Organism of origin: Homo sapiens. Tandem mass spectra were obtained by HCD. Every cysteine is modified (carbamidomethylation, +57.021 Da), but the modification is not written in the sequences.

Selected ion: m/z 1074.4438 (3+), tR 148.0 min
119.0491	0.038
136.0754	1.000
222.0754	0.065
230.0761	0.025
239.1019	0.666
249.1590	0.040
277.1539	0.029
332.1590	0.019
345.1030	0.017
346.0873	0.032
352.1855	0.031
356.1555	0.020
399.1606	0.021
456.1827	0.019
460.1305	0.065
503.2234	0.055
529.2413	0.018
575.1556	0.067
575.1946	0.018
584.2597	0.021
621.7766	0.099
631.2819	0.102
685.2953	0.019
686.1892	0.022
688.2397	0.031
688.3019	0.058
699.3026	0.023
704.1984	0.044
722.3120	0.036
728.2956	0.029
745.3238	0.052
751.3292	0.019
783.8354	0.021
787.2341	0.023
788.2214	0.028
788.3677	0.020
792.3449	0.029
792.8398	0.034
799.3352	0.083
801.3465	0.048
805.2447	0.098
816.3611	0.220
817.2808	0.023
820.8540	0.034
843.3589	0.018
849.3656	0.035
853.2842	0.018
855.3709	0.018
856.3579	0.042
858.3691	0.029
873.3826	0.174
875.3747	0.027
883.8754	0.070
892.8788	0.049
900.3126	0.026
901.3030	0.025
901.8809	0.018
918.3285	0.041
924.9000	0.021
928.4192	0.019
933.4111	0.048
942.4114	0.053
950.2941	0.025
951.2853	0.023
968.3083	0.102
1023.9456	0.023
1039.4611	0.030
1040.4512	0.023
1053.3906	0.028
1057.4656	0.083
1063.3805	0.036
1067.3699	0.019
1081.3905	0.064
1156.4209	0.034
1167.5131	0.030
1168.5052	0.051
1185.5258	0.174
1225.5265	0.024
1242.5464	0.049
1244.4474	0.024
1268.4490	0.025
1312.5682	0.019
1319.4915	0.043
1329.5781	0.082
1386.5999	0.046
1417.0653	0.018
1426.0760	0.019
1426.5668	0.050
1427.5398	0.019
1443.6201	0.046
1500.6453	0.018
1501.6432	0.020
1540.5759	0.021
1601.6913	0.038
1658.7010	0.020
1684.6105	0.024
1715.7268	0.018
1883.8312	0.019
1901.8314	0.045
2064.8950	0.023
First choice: FPSGNQGGAGPSQGSGGGTGGSVYTEDNDDDLYG picked at isotope +1
Conf.: 90%
Molecular formula: C132H190N38O57
Monoisotopic mass: 3219.3137 Da
Explained intensity: 65%
From protein: Transitional endoplasmic reticulum ATPase (VCP, P55072)
Protein positions: 773-806
Observed mass: 3220.310 Da (M+1 peak)
Residues the ladder does not order: F1-S3, G4-N5, P11-S12, S22-V23, T25-D31, Y33-G34
Peak assignments:
136.0754  Y immonium
239.1019  y(2)
816.3611  b(9)
873.3826  b(10)
1185.5258  b(13)
631.2819  b(6)
1057.4656  b(12)
799.3352  b(9)-NH3
1329.5781  b(15)
460.1305  internal DNDD
688.3019  b(7)
503.2234  b(5)
745.3238  b(8)
1168.5052  b(13)-NH3
1242.5464  b(14)
1443.6201  b(17)
1386.5999  b(16)
1901.8314  b(23)
1319.4915  y(11)
856.3579  b(10)-NH3
249.1590  internal LY-CO
1601.6913  b(19)
1156.4209  y(10)
346.0873  internal DDD
352.1855  y(3)
1039.4611  b(12)-H2O
1167.5131  b(13)-H2O
277.1539  internal LY
728.2956  b(8)-NH3
230.0761  internal DN
1225.5265  b(14)-NH3
2064.8950  b(24)
788.3677  a(9)
356.1555  internal PSGN
1501.6432  b(18) M+1
1658.7010  b(20)
332.1590  b(3)
1883.8312  b(23)-H2O
1715.7268  b(21)
855.3709  b(10)-H2O
1500.6453  b(18)
345.1030  internal DND